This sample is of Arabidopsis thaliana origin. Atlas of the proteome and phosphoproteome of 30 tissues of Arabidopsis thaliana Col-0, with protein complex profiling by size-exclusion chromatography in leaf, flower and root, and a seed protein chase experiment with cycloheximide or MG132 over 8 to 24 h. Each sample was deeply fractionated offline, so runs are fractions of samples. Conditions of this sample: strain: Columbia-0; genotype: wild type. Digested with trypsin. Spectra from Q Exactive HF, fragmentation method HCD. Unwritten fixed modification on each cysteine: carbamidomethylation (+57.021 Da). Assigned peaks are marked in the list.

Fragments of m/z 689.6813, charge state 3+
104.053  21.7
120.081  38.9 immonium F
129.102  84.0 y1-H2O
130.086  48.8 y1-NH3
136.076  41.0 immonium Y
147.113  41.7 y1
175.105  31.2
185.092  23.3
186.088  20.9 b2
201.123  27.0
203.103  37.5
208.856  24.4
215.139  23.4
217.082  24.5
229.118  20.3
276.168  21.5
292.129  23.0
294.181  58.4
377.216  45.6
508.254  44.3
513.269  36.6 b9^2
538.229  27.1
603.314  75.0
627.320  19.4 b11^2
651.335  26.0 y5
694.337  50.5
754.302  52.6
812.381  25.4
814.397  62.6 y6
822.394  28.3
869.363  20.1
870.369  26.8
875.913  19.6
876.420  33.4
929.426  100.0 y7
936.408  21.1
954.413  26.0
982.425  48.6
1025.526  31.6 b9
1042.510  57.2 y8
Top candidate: ANKKPEDLEIDYEDFIK
P(correct): 90%
Mods: none | Formula: C93H143N21O32 | Calculated monoisotopic mass: 2066.0208 Da | Bond coverage: 6 of 16 | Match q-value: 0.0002 | Order taken from the database: A1-N2, K3-E9, E13-I16